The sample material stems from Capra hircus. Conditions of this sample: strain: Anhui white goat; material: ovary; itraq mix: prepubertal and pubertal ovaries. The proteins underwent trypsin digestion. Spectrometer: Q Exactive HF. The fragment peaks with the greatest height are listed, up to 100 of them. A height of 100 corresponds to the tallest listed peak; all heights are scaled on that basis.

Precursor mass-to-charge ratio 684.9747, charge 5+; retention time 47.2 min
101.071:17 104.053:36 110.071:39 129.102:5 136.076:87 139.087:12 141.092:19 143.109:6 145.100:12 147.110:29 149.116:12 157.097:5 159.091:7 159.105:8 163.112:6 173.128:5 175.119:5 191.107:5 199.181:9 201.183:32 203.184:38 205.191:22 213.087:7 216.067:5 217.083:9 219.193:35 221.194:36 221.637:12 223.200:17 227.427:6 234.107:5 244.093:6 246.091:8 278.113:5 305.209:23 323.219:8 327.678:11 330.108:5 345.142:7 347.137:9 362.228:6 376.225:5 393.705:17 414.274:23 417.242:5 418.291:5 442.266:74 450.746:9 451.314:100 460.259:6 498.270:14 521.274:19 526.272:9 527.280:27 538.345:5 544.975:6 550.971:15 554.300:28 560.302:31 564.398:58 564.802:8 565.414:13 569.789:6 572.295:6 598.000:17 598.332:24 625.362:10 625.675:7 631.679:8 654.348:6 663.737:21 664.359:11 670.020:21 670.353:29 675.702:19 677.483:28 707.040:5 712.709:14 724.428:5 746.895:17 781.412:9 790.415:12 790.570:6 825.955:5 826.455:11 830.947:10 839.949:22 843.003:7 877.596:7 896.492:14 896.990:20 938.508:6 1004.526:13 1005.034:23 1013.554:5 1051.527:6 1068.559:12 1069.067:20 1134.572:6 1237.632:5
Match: (+304.21)-HPDYK(+304.21)QDSVITDQMNYSLLLK(+304.21)
How sure: 99%
Competing matches: none close
Molecular formula: C132[13C]21H246N37[15N]3O45S
Precursor mass error: -4.6 ppm
Share of listed intensity explained: 60%
Explained peaks:
mz,ion
451.314,y1
136.076,immonium Y
442.266,b1
564.398,y2
110.071,immonium H
104.053,immonium M
560.302,b9^3
670.353,b12^3 iso1
677.483,y3
527.280,b8^3
598.332,b10^3 iso1
305.209,cleaved tag
414.274,a1
1005.034,b12^2 iso1
839.949,b9^2
670.020,b12^3
1069.067,b13^2 iso1
896.990,b10^2 iso1
101.071,immonium Q
746.895,b7^2
598.000,b10^3
498.270,b7^3
712.709,b13^3
896.492,b10^2
1004.526,b12^2
1068.559,b13^2
790.415,b8^2
221.637,b1^2
327.678,b3^2
625.362,b5^2
830.947,b9-H2O^2
781.412,b8-H2O^2
217.083,int TD
246.091,int MN
631.679,b11^3
877.596,y5
213.087,int PD
654.348,b3
1051.527,int PDYK(+304.21)QD
790.570,y4
938.508,b11-NH3^2
244.093,int QD
417.242,b5^3
278.113,int NY
724.428,int YK(+304.21)Q